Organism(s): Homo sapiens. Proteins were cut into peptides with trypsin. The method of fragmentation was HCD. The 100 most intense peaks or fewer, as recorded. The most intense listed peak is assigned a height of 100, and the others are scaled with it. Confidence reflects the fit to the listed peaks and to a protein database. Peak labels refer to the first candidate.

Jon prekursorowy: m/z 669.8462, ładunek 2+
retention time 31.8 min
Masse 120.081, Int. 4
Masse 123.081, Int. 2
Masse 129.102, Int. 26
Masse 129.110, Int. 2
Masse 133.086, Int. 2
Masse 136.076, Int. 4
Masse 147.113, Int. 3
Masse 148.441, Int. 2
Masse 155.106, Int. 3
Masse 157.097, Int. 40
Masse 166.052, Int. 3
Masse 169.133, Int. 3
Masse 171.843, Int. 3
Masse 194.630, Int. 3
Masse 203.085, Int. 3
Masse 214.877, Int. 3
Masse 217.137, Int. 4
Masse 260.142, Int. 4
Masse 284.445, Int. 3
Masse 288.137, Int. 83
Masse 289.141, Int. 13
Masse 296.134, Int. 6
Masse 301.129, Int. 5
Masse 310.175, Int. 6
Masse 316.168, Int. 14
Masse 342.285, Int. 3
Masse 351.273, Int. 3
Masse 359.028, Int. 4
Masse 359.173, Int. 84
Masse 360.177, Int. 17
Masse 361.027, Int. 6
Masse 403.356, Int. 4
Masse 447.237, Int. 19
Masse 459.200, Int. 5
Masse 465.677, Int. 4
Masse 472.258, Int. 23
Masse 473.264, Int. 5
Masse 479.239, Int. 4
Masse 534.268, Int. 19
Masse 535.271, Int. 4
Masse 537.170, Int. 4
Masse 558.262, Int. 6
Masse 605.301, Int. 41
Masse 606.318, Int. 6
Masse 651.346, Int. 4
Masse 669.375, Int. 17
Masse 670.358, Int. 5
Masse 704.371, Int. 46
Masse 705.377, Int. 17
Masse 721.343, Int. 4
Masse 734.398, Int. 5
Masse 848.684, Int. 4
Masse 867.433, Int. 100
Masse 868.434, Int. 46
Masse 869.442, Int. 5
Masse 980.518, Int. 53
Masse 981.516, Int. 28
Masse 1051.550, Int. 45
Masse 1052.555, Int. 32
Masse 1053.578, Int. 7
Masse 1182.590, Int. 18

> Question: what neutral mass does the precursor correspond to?
Neutral mass: 1337.678 Da; formula: (m/z − 1.00728) × 2.

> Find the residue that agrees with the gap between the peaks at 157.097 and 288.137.
Observed 131.040, residue mass 131.040, matched to methionine (M).

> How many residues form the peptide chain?
Number of residues: 11.

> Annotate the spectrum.
147.113 [y1 +K], 310.175 [y2 +Y], 447.237 [y3 +H], 534.268 [y4 +S], 605.301 [y5 +A], 704.371 [y6 +V], 867.433 [y7 +Y], 980.518 [y8 +L], 1051.550 [y9 +A], 1182.590 [y10 +M], 157.097 [b1 +[+43.0058]-L], 288.137 [b2 +M], 359.173 [b3 +A], 472.258 [b4 +L], 129.102 [a1], 260.142 [a2], 203.085 [int(MA)], 296.134 [int(ASH)], 301.129 [int(HY)], 316.168 [int(MAL)], 459.200 [int(ASHY)], 136.076 [immonium Y], 289.141 [b2 isotope], 360.177 [b3 isotope], 473.264 [b4 isotope], 535.271 [y4 isotope], 705.377 [y6 isotope], 868.434 [y7 isotope], 869.442 [y7 2nd isotope], 981.516 [y8 isotope], 1052.555 [y9 isotope]

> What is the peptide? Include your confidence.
{"[+43.0058]-LMALYVASHYK": 0.99}